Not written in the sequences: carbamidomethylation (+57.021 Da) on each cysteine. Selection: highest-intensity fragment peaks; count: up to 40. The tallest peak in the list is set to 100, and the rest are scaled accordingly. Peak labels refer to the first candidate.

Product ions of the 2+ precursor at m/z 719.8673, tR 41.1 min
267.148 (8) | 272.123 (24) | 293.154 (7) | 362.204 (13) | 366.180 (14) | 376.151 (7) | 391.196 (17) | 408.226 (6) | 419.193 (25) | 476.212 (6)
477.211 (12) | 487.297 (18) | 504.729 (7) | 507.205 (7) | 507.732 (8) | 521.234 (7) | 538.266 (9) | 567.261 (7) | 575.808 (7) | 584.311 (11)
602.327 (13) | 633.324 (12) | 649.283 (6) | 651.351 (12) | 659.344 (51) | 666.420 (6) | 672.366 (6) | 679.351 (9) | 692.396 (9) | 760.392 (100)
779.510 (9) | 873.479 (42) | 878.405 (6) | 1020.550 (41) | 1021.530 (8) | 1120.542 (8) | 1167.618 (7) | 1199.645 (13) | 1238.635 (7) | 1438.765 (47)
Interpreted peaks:
y8 760.392
y7 659.344
y9 873.479
y10 1020.550
b4 419.193
b3 272.123
y5 487.297
a4 391.196
internal-AFF 366.180
y6 602.327
a6 651.351
y11++ 584.311
b6 679.351
y11-NH3++ 575.808
y12 1238.635
y11 1167.618
internal-FFL 408.226
Suggested sequence: AEAFFLTGDLGAAR, 99%
Molecular formula: C65H99N17O20; Precursor error: -3.6 ppm; Cleavages seen: 8 of 13; Species: Caulobacter vibrioides; Measured neutral mass: 1437.720 Da; Residues whose order the peaks leave open: A1-E2, L10-R14

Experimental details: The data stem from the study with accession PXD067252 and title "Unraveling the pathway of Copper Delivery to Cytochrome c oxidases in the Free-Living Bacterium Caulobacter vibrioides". Source species: Caulobacter vibrioides NA1000. Sample conditions: strain: NA1000; material: whole cells. Digested with trypsin. Instrument: timsTOF Pro.